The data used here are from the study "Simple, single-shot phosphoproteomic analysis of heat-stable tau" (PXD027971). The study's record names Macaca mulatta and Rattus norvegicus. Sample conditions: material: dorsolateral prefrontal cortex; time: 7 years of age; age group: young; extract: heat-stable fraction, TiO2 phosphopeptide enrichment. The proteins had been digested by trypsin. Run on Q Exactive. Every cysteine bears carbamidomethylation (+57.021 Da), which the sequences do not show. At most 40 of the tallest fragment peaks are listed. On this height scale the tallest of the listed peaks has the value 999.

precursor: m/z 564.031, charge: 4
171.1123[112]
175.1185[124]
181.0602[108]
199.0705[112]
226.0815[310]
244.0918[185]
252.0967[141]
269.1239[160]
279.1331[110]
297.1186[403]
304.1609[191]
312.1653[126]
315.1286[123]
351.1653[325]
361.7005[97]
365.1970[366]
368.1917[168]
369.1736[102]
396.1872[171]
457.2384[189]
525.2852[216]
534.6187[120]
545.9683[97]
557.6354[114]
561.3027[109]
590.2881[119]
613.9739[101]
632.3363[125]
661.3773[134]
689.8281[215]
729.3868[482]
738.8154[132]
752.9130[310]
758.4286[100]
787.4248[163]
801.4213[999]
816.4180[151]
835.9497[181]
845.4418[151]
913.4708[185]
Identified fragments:
- 729.3868: y6
- 297.1186: b3-H2O
- 365.1970: y6^2
- 226.0815: b2-H2O
- 752.9130: y14^2
- 304.1609: y2
- 457.2384: y8^2
- 913.4708: y8
- 244.0918: b2
- 835.9497: y16-H3PO4^2
- 396.1872: b4-H2O
- 787.4248: y15-H3PO4^2
- 816.4180: y7
- 632.3363: y5
- 175.1185: y1
- 315.1286: b3
- 171.1123: internal AV
- 561.3027: y4
- 613.9739: y17^3
Top candidate: ENAVAPS(+79.97)PVRAPAPSPAKEER (0.99)
Monoisotopic mass: 2252.0951 Da
Intensity explained: 51%
Bond coverage: 11 of 20
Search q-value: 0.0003
Measured neutral mass: 2252.095 Da
Residues whose order the peaks leave open: E1-N2, A5-S7, P8-A13, K18-E19